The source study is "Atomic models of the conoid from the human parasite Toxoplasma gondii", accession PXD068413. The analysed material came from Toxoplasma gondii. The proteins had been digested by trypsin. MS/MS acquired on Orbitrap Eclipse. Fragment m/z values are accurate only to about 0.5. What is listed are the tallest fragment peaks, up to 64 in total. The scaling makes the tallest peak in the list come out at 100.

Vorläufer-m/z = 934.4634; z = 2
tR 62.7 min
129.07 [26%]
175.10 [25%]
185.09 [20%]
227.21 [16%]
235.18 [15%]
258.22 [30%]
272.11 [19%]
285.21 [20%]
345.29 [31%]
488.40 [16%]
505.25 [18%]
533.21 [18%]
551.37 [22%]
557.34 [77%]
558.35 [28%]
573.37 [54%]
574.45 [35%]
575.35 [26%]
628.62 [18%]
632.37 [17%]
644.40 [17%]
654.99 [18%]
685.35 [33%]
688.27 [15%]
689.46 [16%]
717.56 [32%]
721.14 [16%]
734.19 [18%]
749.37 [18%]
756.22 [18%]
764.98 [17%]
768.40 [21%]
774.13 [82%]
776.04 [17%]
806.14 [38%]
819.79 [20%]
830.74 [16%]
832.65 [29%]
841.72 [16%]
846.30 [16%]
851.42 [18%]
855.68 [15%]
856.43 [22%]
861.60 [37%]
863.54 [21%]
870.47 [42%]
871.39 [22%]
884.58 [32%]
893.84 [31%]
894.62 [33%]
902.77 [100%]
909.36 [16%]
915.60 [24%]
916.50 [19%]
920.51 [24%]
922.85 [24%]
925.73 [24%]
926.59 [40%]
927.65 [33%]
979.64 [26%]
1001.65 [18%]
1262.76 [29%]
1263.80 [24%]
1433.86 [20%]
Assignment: WALGNTM[Oxidation]VFM[Oxidation]KPDAVR [0.99]
Formula: C83H130N22O23S2
Calculated mass: 1866.9121 Da
Bond coverage: 9 of 15
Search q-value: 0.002
Annotated peaks: 175.10 y1; 258.22 b2; 345.29 y3; 557.34 y5; 558.35 y5 isotope; 685.35 y6; 721.14 y12++; 749.37 y13++; 806.14 y14++; 832.65 y7 or y15-H2O++; 841.72 y15++; 925.73 precursor-H2O++; 979.64 y8